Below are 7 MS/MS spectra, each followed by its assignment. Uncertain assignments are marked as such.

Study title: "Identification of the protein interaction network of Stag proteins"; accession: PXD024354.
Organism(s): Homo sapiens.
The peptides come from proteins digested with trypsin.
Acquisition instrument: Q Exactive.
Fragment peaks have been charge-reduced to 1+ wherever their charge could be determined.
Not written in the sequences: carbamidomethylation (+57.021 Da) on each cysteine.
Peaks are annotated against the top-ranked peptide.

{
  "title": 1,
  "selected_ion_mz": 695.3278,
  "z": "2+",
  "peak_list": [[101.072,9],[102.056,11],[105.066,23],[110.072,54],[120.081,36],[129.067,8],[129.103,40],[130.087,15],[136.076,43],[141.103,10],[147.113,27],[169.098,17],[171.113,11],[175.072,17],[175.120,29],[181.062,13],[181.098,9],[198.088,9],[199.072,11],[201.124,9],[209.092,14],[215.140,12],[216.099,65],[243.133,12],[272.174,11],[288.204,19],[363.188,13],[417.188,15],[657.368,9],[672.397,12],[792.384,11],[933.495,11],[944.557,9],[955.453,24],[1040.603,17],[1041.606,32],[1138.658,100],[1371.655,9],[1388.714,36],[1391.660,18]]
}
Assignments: 417.188 [y3]; 209.092 [b2-NH3]; 792.384 [b8-H2O]; 955.453 [b9-H2O]; 101.072 [a1]; 110.072 [imm H]; 120.081 [imm F]; 136.076 [imm Y]
Proposed peptide: QPDSPTALYHFN
Estimated probability: 0.50
Observed mass: 1388.641 Da

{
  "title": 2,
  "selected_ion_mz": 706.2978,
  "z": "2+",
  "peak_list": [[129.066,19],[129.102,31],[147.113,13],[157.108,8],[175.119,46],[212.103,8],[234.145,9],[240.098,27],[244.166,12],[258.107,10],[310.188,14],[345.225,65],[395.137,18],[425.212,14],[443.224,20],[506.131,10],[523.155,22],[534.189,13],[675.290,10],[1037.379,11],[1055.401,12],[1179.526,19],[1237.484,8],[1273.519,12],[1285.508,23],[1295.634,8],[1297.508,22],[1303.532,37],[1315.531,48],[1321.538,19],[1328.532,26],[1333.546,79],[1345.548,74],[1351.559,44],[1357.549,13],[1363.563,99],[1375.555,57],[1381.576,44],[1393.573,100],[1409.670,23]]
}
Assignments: none
Proposed peptide: none found
Observed mass: 1410.581 Da

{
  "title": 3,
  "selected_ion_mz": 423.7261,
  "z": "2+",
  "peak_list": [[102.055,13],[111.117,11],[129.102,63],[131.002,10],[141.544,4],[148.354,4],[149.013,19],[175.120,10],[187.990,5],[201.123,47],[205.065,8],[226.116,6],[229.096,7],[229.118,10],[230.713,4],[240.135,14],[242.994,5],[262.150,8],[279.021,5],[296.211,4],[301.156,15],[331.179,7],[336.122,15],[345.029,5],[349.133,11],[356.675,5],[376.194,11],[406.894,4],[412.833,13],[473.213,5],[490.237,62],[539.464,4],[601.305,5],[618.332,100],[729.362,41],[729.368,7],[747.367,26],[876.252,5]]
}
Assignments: 175.120 [y1]; 262.150 [y2]; 376.194 [y3]; 490.237 [y4]; 618.332 [y5]; 747.367 [y6]; 229.118 [b2]; 473.213 [y4-NH3]; 601.305 [y5-NH3]; 301.156 [y5-NH3++]; 729.362 [y6-H2O]; 201.123 [a2]; 102.055 [imm E]
Proposed peptide: VEKNNSR
Estimated probability: 0.99
Observed mass: 845.438 Da
Peptide ends: one end was not made by the enzyme
Order not fixed by the main ion series: none

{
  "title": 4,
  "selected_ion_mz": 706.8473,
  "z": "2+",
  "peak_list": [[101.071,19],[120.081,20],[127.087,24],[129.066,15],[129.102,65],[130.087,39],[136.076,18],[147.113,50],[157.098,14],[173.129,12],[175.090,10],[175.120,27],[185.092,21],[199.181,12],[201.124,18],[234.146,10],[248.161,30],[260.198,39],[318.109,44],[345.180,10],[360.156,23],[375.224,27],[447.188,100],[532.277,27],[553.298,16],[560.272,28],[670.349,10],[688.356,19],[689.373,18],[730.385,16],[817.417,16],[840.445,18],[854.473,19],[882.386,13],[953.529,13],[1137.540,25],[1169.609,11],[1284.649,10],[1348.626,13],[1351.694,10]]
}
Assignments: none
Proposed peptide: unidentified
Observed mass: 1411.680 Da

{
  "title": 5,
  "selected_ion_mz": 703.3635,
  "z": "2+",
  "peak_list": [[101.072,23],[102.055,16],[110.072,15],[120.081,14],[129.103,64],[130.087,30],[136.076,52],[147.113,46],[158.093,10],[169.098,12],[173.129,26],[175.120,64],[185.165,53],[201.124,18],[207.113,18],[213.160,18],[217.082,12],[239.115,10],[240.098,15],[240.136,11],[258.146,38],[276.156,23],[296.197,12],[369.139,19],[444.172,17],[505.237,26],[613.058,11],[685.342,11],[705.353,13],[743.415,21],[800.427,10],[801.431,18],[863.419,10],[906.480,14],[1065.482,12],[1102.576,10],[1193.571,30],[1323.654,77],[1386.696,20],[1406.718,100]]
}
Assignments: 147.113 [y1]; 276.156 [y2]; 1193.571 [y10]; 213.160 [b2]; 863.419 [b7]; 129.103 [y1-H2O]; 130.087 [y1-NH3]; 258.146 [y2-H2O]; 185.165 [a2]; 101.072 [imm Q]; 102.055 [imm E]
Proposed peptide: VIEEQLEPAVEK with a sodium ion in place of a proton (+21.982 Da); the site is not settled
Estimated probability: 0.40
Observed mass: 1404.712 Da

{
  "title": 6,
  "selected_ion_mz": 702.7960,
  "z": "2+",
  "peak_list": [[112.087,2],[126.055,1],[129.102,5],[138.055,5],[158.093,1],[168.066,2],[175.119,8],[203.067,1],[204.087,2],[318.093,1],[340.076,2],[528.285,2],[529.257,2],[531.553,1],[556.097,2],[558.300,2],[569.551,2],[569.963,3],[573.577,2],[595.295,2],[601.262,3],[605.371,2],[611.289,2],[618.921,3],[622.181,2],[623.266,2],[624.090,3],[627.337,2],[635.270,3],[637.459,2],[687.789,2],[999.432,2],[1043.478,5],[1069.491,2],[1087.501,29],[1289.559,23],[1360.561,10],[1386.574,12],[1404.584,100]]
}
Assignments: 175.119 [y1]; 1289.559 [y13]; 203.067 [b2]; 340.076 [b3]; 158.093 [y1-NH3]; 1404.584 [prec]; 112.087 [imm R-NH3]
Proposed peptide: DSDAGSSTPTTSTR with a sodium ion in place of a proton (+21.982 Da); the site is not settled
Estimated probability: 0.30
Observed mass: 1403.577 Da

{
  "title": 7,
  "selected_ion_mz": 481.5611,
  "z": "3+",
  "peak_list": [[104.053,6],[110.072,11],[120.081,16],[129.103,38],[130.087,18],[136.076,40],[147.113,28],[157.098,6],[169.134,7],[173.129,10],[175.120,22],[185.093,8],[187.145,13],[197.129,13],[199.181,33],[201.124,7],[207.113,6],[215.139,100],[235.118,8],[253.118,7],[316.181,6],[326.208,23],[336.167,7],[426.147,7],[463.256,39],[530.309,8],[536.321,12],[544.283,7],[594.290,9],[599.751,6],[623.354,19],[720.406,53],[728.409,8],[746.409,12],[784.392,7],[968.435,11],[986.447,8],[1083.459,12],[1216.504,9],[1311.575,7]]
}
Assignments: 147.113 [y1]; 173.129 [y3++]; 986.447 [y9]; 1216.504 [y11]; 129.103 [y1-H2O]; 130.087 [y1-NH3]; 968.435 [y9-H2O]; 1083.459 [y10-H2O]; 599.751 [y11-H2O++]; 1311.575 [y12-H2O]; 199.181 [a2]
Proposed peptide: IIDDSDSNLSVVK with a calcium ion in place of two protons (+37.947 Da) (unlocalised)
Estimated probability: 0.25
Other contenders: ILDDSDSNLSVVK with a calcium ion in place of two protons (+37.947 Da); the site is not settled (0.10)
Leucine and isoleucine cannot be told apart here.
Observed mass: 1441.661 Da